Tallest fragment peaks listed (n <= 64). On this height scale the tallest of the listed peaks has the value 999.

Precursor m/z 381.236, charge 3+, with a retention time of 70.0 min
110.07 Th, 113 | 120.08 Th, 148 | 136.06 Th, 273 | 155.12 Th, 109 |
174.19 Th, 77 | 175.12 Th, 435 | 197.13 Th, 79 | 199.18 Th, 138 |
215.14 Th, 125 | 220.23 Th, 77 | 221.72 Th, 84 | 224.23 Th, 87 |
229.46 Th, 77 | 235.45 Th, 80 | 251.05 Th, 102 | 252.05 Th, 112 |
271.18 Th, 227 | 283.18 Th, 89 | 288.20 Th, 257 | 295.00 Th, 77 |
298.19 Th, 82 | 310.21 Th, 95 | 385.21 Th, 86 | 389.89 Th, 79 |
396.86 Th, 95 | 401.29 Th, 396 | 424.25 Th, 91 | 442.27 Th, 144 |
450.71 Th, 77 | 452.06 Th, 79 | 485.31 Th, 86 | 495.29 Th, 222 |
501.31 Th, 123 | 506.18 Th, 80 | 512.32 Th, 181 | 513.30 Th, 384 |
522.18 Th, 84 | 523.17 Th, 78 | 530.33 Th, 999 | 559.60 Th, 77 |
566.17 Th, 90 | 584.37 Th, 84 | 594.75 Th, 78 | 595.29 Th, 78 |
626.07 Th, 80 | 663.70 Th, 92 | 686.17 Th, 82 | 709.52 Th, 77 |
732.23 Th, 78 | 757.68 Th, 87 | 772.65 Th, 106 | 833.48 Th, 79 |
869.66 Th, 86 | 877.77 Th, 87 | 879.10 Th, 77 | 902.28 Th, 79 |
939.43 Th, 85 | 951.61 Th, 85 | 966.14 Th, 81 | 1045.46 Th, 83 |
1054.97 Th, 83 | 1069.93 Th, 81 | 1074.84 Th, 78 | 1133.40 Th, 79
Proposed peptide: KALEAVELIR
Confidence: confident, 99%
Calculated mass: 1140.6867 Da
Backbone bonds with an ion: 6 of 9
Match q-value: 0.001
Measured neutral mass: 1140.686 Da
Residues the ladder does not order: K1-E4
Peak identities:
110.07 Th, 113 ? | 120.08 Th, 148 ? | 136.06 Th, 273 ? | 155.12 Th, 109 ? |
174.19 Th, 77 ? | 175.12 Th, 435 y1 | 197.13 Th, 79 ? | 199.18 Th, 138 ? |
215.14 Th, 125 ? | 220.23 Th, 77 ? | 221.72 Th, 84 ? | 224.23 Th, 87 ? |
229.46 Th, 77 ? | 235.45 Th, 80 ? | 251.05 Th, 102 ? | 252.05 Th, 112 ? |
271.18 Th, 227 y2-NH3 | 283.18 Th, 89 ? | 288.20 Th, 257 y2 | 295.00 Th, 77 ? |
298.19 Th, 82 ? | 310.21 Th, 95 ? | 385.21 Th, 86 int. ALEA | 389.89 Th, 79 ? |
396.86 Th, 95 ? | 401.29 Th, 396 y3 | 424.25 Th, 91 b4-H2O | 442.27 Th, 144 b4 |
450.71 Th, 77 ? | 452.06 Th, 79 ? | 485.31 Th, 86 a5 | 495.29 Th, 222 b5-H2O |
501.31 Th, 123 ? | 506.18 Th, 80 ? | 512.32 Th, 181 y4-H2O | 513.30 Th, 384 b5 |
522.18 Th, 84 ? | 523.17 Th, 78 ? | 530.33 Th, 999 y4 | 559.60 Th, 77 ? |
566.17 Th, 90 ? | 584.37 Th, 84 ? | 594.75 Th, 78 ? | 595.29 Th, 78 ? |
626.07 Th, 80 ? | 663.70 Th, 92 ? | 686.17 Th, 82 ? | 709.52 Th, 77 ? |
732.23 Th, 78 ? | 757.68 Th, 87 ? | 772.65 Th, 106 ? | 833.48 Th, 79 ? |
869.66 Th, 86 ? | 877.77 Th, 87 ? | 879.10 Th, 77 ? | 902.28 Th, 79 ? |
939.43 Th, 85 ? | 951.61 Th, 85 ? | 966.14 Th, 81 ? | 1045.46 Th, 83 ? |
1054.97 Th, 83 ? | 1069.93 Th, 81 ? | 1074.84 Th, 78 ? | 1133.40 Th, 79 ?

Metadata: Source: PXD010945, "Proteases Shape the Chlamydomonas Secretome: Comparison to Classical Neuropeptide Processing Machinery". The sample originates from Chlamydomonas reinhardtii. Proteins were digested with trypsin. The instrument used was Orbitrap Fusion.